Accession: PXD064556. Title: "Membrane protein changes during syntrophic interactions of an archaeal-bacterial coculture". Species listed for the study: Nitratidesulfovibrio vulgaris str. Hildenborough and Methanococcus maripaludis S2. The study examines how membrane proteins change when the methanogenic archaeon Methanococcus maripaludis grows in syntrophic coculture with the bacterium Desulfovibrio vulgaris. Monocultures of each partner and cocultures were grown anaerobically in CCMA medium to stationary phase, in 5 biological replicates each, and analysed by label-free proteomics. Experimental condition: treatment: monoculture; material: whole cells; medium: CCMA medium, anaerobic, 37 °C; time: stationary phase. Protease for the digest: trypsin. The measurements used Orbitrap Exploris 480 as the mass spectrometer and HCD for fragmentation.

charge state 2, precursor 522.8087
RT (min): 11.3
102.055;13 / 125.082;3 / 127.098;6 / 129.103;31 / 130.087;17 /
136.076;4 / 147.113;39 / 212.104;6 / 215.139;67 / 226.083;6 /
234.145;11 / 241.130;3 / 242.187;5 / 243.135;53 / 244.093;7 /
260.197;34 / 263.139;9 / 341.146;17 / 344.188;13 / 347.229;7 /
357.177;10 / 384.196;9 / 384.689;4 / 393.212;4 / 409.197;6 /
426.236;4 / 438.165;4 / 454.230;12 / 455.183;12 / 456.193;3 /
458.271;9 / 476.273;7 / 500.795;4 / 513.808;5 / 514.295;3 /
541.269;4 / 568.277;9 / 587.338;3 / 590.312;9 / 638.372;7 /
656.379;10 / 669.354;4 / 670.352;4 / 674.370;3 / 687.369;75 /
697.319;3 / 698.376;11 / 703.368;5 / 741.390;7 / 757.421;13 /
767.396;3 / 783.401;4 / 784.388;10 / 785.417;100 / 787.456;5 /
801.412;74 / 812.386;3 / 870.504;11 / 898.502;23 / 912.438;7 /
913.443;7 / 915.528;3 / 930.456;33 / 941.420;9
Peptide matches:
  TRISPTEIK	confident, 99%
Mods: none
Formula: C45H81N13O15
Explained intensity: 36%
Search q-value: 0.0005
Observed mass: 1043.603 Da
Residues the ladder does not order: T1-R2, P5-T6
Labelled peaks: b7 785.42 | y1 147.11 | y2 260.20 | y1-H2O 129.10 | b8 898.50 | y1-NH3 130.09 | a7 757.42 | immonium E 102.06 | a8 870.50 | b6 656.38 | b4 458.27 | y7 787.46 | y2-H2O 242.19 | b7++ 393.21 | y5 587.34 | y6 674.37 | b2-NH3 241.13 | prec-NH3++ 514.30
Probable co-eluting peptide: IENPNEISK, 2+, precursor 522.28. Ions: y2 234.15 | b2 243.14 | y3 347.23 | b3 357.18 | b4 454.23 | y4 476.27 | b5 568.28 | y5 590.31 | y6 687.37 | b6 697.32 | y7 801.41 | y8 930.46